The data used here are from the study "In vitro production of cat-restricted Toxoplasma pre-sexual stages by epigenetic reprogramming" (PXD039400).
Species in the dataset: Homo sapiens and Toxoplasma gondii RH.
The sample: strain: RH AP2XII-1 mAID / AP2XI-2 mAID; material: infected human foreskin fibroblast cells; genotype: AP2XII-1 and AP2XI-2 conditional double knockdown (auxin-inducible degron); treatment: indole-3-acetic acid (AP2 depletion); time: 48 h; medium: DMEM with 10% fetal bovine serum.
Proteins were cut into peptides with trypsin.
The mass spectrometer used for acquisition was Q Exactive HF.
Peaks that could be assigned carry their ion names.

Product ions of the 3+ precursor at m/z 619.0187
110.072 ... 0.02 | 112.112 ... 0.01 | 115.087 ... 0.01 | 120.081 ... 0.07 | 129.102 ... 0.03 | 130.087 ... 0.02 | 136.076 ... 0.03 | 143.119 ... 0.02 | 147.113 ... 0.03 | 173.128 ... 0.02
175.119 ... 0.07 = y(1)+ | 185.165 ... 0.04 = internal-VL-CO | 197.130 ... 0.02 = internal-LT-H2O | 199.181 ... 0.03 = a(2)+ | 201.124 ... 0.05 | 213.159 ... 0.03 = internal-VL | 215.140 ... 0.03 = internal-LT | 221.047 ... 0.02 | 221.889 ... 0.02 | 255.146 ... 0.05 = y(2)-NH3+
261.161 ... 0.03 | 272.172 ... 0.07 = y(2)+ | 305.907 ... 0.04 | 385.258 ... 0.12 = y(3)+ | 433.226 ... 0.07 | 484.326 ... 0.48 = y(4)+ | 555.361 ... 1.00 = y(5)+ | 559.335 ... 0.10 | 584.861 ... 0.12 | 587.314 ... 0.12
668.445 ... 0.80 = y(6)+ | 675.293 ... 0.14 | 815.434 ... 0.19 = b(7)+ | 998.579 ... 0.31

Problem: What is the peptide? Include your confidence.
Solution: {"LLTC(+57.02)VLDASDVLAVLPR": 0.98}

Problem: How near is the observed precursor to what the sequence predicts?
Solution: Expected m/z 619.0168; deviation +3.1 ppm.

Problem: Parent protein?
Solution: HEAT repeat-containing protein 1 (BN1205_095120, B6KAG9, Toxoplasma gondii), residues 3575 to 3591.

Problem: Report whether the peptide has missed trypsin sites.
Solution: There are none.

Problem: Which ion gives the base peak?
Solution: m/z 555.361 is identified as y(5)+, representing the last 5 residues (AVLPR), charge 1+.